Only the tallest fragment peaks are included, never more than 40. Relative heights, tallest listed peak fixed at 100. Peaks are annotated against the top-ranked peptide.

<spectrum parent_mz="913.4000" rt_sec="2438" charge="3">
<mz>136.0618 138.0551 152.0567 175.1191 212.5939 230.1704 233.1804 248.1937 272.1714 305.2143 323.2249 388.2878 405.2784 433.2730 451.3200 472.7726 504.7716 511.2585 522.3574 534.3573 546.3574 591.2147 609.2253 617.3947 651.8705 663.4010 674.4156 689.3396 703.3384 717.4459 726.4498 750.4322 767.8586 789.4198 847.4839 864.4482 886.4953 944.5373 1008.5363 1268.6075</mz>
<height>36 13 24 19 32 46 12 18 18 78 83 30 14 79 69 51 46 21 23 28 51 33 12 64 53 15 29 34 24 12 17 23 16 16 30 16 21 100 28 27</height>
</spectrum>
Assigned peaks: 451.32: y1, 1008.54: y6, 504.77: y6^2, 433.27: b1, 546.36: b2, 617.39: b3, 674.42: b4, 886.50: b6, 534.36: y2-64, 663.40: y3-64, 750.43: y4-64, 847.48: y5-64, 944.54: y6-64, 472.77: y6-64^2, 405.28: a1, 305.21: tag ion
Best match: (tmtpro)-QIAGPDS(ph)ES(ph)DHEPPSEM(ox)K(tmtpro) - 90%
Formula: C96[13C]14H176N24[15N]4O46P2S | Share of listed intensity explained: 53% | Source protein: Non-SMC condensin I complex, subunit G (Ncapg, E9PWG6) | Position in protein: 959-976 | Precursor neutral mass: 2737.178 Da | Residues whose order the peaks leave open: P5-D6, S7-E12, P13-M17

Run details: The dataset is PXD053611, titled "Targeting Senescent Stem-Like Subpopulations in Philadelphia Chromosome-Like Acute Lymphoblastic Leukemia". Sample species: Mus musculus. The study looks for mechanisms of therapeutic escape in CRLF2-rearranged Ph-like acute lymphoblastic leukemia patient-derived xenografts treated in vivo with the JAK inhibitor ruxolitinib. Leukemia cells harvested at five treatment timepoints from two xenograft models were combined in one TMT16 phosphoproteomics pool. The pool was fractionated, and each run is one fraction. Sample details: run type: fraction series; material: leukemia cells from xenograft; health: CRLF2-rearranged Ph-like B-cell acute lymphoblastic leukemia; treatment: ruxolitinib in vivo; extract: TiO2 phosphopeptide enrichment; mixed channels: ruxolitinib 0, 3, 7, 28, 56 days in two xenograft models; fraction: 19. The enzyme used for digestion was trypsin. Mass spectrometer: Q Exactive HF. Fragmentation method: HCD.